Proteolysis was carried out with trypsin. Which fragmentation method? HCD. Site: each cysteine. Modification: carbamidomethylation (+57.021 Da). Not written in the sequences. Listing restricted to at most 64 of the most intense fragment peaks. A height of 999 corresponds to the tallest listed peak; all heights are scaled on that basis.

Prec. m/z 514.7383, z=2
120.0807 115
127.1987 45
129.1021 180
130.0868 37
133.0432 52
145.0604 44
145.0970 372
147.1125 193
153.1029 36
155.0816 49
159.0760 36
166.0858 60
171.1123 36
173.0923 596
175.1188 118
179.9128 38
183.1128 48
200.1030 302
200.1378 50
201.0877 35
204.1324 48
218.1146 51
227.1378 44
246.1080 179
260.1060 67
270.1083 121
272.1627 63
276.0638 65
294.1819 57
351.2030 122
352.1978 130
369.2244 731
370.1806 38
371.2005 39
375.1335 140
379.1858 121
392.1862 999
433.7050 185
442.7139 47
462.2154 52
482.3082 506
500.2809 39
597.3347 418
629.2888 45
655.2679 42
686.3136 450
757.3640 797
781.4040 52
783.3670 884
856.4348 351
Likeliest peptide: SGTPGDYGFK [99%]
Modified residues: none
Monoisotopic mass: 1027.4611 Da
Precursor mass error: +0.9 ppm
Bond coverage: 7 of 9
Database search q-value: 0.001
Peak labels:
120.0807 115 imm(F)
127.1987 45 ?
129.1021 180 y1-18
130.0868 37 y1-17
133.0432 52 ?
145.0604 44 b2
145.0970 372 ?
147.1125 193 y1
153.1029 36 ?
155.0816 49 ?
159.0760 36 ?
166.0858 60 ?
171.1123 36 ?
173.0923 596 ?
175.1188 118 ?
179.9128 38 ?
183.1128 48 ?
200.1030 302 ?
200.1378 50 ?
201.0877 35 ?
204.1324 48 ?
218.1146 51 a3
227.1378 44 ?
246.1080 179 b3
260.1060 67 ?
270.1083 121 internal PGD
272.1627 63 ?
276.0638 65 ?
294.1819 57 y2
351.2030 122 y3
352.1978 130 ?
369.2244 731 ?
370.1806 38 ?
371.2005 39 ?
375.1335 140 ?
379.1858 121 ?
392.1862 999 y7^2
433.7050 185 y8-18^2
442.7139 47 y8^2
462.2154 52 y9-18^2
482.3082 506 ?
500.2809 39 ?
597.3347 418 ?
629.2888 45 y5
655.2679 42 ?
686.3136 450 y6
757.3640 797 ?
781.4040 52 ?
783.3670 884 y7
856.4348 351 ?
Probable co-eluting peptide: TAVCDIPPR, charge 2, m/z 514.76; its peaks: 173.0923 is b2, 175.1188 is y1, 272.1627 is b3, 369.2244 is y3, 482.3082 is y4, 597.3347 is y5, 757.3640 is y6, 856.4348 is y7